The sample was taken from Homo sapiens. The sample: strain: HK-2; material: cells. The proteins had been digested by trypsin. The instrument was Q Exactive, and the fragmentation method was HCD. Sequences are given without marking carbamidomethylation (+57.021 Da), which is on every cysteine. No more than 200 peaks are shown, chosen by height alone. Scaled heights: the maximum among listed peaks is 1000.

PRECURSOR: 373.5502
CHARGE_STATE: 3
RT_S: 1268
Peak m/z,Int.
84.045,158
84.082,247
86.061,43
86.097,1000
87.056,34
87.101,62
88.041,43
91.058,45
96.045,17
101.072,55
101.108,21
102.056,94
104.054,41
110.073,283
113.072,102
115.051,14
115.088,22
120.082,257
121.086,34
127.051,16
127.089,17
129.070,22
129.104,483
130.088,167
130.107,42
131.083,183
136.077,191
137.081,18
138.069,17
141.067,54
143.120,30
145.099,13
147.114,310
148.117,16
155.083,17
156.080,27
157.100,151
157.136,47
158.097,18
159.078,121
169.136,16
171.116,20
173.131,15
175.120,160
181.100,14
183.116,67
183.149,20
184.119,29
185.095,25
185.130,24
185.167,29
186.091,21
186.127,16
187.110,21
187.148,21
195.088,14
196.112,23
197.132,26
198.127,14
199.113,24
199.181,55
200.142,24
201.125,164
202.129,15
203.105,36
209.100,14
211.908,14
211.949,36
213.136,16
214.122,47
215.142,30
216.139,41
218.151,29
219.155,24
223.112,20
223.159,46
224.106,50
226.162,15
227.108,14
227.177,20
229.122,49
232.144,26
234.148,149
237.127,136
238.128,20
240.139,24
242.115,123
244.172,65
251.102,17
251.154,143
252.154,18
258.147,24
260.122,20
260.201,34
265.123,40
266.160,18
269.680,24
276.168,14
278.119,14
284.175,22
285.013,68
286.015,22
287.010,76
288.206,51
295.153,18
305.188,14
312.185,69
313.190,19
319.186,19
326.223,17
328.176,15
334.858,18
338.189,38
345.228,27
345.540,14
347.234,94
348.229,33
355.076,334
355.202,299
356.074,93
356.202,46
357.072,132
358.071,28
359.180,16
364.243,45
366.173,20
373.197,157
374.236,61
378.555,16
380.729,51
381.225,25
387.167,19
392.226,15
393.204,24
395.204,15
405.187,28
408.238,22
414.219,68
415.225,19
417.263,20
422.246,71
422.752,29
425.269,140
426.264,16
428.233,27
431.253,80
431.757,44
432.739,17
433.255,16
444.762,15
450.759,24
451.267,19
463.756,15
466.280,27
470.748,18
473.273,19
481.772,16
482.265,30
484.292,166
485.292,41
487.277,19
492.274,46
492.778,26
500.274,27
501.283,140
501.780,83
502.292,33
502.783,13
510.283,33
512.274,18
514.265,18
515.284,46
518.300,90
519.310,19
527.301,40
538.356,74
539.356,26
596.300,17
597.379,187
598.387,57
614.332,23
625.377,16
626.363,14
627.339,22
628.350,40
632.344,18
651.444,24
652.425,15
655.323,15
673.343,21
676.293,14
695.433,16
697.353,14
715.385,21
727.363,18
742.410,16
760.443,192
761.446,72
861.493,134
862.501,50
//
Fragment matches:
84.082	Imm-K-17
86.097	Imm-L/I
87.101	Imm-L/I 13C
101.108	Imm-K
110.073	Imm-H
129.104	a2
130.088	y1-17
130.107	a2 13C
131.083	internal GT-28
136.077	Imm-Y
137.081	Imm-Y 13C
141.067	internal GT-18
147.114	y1
148.117	y1 13C
157.100	b2
159.078	internal GT
173.131	internal LS-28
183.116	internal LS-18
185.095	internal TT-18
201.125	internal LS
202.129	internal LS 13C
203.105	internal TT
216.139	y2-18
223.159	internal LH-28
234.148	y2
237.127	internal TY-28
238.128	internal TY-28 13C
240.139	b3-18
251.154	internal LH
258.147	b3
265.123	internal TY
338.189	internal HLS
347.234	y3
366.173	internal TTY
380.729	y6(2+)
414.219	internal YLH
415.225	internal YLH 13C
422.246	y7-18(2+)
422.752	y7-18(2+) 13C
431.253	y7(2+)
431.757	y7(2+) 13C
466.280	y4-18
481.772	y8(2+)
484.292	y4
485.292	y4 13C
501.283	y9-18(2+)
501.780	y9-18(2+) 13C
510.283	y9(2+)
527.301	internal YLHL
597.379	y5
598.387	y5 13C
760.443	y6
761.446	y6 13C
861.493	y7
862.501	y7 13C
ID: VGTTYLHLSK
Est. probability: 99%
Elemental formula: C51H83N13O15
Matched intensity: 52%
From protein: Myoferlin (MYOF, Q9NZM1)
Location: 454-463
Protein's organism: Homo sapiens
Order not shown by the fragments: none